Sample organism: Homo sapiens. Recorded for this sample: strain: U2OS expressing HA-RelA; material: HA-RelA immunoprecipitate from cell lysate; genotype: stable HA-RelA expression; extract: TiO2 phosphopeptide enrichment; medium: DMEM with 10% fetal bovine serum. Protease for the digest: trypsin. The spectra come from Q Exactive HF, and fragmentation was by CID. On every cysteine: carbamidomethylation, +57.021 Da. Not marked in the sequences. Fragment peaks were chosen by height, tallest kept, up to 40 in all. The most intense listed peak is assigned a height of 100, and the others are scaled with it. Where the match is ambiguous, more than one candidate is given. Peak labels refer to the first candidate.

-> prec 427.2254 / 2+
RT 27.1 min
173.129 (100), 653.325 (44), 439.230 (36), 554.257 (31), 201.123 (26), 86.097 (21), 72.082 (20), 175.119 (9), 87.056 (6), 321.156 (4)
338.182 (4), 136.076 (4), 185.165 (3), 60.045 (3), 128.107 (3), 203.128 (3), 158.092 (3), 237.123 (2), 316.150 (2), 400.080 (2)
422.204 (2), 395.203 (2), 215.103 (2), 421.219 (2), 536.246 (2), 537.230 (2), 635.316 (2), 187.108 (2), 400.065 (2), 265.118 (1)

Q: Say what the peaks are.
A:
60.045  a1
72.082  V immonium
86.097  L/I immonium
136.076  Y immonium
158.092  y1-NH3
173.129  a2
175.119  y1
187.108  VD-CO internal
201.123  b2
215.103  VD internal
237.123  TY-CO internal
265.118  TY internal
316.150  VDT internal
321.156  y2-NH3
338.182  y2
421.219  y3-H2O
422.204  y3-NH3
439.230  y3
536.246  y4-H2O
537.230  y4-NH3
554.257  y4
635.316  y5-H2O
653.325  y5

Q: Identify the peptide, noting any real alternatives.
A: SLVDTYR (near certain)

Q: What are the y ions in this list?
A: y1, y2, y3, y4 and y5.

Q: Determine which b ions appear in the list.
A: b2.

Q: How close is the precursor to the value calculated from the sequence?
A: By calculation the m/z is 427.2243, which means an error of +2.5 ppm.

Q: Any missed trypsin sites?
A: Missed sites: 0.